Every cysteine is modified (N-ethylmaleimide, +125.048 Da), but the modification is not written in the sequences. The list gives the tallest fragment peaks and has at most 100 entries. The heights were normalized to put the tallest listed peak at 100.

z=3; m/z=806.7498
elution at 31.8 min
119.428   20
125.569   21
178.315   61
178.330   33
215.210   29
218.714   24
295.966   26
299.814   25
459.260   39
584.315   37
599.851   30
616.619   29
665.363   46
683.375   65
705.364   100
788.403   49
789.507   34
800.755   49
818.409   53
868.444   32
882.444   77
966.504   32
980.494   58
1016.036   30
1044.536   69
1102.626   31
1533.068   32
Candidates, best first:
1. REQRPVSEGIEQPEQPVAGPSK	90%
Theoretical neutral mass: 2417.2299 Da
Precursor error: -1.0 ppm
Backbone bonds with an ion: 6 of 21
Cleavage: one end was not made by the enzyme
Residues whose order the peaks leave open: R1-Q12, P13-E14, P16-V17, P20-K22
Marked peaks: 459.260 y5, 705.364 b12++, 818.409 b14++ +PE, 882.444 b15++ +Q, 980.494 b17++ +PV, 1016.036 b18++ +A, 1044.536 b19++ +G, 800.755 parent-H2O+++

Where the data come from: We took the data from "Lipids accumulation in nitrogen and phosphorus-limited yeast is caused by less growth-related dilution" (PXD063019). Species listed for the study: Yarrowia lipolytica and Rhodotorula toruloides. Sample conditions: strain: IFO0880; material: cells; method: label-free data-dependent acquisition, Orbitrap Fusion Lumos. Peptides were produced with trypsin as the protease. Spectra were acquired by HCD fragmentation.